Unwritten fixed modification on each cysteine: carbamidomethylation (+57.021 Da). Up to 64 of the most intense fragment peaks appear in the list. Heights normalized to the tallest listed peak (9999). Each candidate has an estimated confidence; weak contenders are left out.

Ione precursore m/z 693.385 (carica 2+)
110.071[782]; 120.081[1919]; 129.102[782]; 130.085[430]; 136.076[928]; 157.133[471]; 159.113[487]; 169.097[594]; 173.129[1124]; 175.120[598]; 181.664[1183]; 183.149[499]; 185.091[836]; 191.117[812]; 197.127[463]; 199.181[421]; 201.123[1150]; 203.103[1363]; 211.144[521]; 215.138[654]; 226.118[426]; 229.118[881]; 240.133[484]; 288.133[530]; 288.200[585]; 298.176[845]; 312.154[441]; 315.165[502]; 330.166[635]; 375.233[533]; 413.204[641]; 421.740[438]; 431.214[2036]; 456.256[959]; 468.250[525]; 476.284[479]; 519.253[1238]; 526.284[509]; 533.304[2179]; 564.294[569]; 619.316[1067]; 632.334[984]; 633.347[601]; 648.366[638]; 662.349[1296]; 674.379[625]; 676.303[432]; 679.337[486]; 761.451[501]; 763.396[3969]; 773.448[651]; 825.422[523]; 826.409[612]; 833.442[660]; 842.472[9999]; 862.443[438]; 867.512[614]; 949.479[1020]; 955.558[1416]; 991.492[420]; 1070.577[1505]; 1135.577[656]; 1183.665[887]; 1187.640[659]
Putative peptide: TTLDLPLITGEGR (high, 99%)
Mods: none
Theoretical neutral mass: 1384.7562 Da
Cleavages seen: 7 of 12
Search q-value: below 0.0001
Organism: Mycobacterium tuberculosis
Measured neutral mass: 1384.755 Da
Residues the ladder does not order: P6-L7, T9-G12
Peak assignments: y_1 at 175.120, y_5 at 519.253, y_6 at 632.334, y_8 at 842.472, y_8 2+ at 421.740, y_9 at 955.558, y_10 at 1070.577, y_11 at 1183.665, b_2 at 203.103, b_4 at 431.214, b_8 at 867.512, b_2-H2O at 185.091, b_3-H2O at 298.176, b_4-H2O at 413.204, b_5-H2O at 526.284, int(TLD-H2O) at 312.154, int(TLD) at 330.166
Further peaks fit a co-eluting peptide: AFSVQMPALGESVTEGTVTR/3 at m/z 694.02, with y_3 at 375.233, y_4 at 476.284, y_5 at 533.304, y_6 at 662.349, y_7 at 763.396

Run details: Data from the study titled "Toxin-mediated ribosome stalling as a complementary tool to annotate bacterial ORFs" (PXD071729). The specimen is from Mycobacterium tuberculosis H37Rv. Cleavage enzyme: trypsin. Acquired on Orbitrap Eclipse.